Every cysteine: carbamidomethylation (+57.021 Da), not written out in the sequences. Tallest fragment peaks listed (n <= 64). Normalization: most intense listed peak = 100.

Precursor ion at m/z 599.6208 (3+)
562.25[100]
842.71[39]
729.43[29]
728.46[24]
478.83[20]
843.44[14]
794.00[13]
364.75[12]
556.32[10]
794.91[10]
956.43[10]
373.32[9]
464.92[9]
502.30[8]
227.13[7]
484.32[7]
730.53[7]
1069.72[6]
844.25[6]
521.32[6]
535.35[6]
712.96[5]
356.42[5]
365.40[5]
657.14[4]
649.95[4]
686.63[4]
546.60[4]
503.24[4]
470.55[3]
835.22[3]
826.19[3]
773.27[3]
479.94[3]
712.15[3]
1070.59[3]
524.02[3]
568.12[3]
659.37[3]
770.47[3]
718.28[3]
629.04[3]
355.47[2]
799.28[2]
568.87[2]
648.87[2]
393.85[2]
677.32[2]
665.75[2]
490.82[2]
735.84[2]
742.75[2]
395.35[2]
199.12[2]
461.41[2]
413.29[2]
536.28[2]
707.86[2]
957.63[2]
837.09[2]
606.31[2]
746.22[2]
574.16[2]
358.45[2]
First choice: IPECNREGIPEEPEK
Certainty: very high
Monoisotopic mass: 1795.8411 Da | Precursor mass error: -0.3 ppm | Share of listed intensity explained: 64% | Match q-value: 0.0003 | Source protein: Testis expressed 54 (TEX54, A0A8W4FMD0) | Taxon: Sus scrofa | Order not fixed by the main ion series: C4-R6, E7-G8, P10-E11, P13-K15
Peak assignments:
| m/z | ion |
|---|---|
| 364.75 | y(6)^2+ |
| 373.32 | y(3) |
| 478.83 | b(8)^2+ |
| 484.32 | y(4)-18 |
| 502.30 | y(4) |
| 535.35 | b(9)^2+ |
| 556.32 | y(14)-18^3+ or y(14)-17^3+ |
| 562.25 | y(14)^3+ |
| 712.96 | b(12)^2+ |
| 728.46 | y(6) |
| 729.43 | y(12)^2+ |
| 770.47 | b(6) |
| 794.00 | y(13)^2+ |
| 842.71 | y(14)^2+ |
| 956.43 | b(8) |
| 957.63 | b(8) isotope |
| 1069.72 | b(9) |
| 1070.59 | b(9) isotope |

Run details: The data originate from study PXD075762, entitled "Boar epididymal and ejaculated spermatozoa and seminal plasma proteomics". The sample is from Sus scrofa domesticus. Sample details: strain: Pietrain; material: epididymal spermatozoa; health: mature fertile; fraction: gel band 17; extract: SDS extraction, SDS-PAGE in-gel tryptic digest. Enzymatic digestion was performed using trypsin. Fragmentation by CID; spectra measured on LTQ Orbitrap Velos. Expect fragment mass errors of up to 0.5 m/z.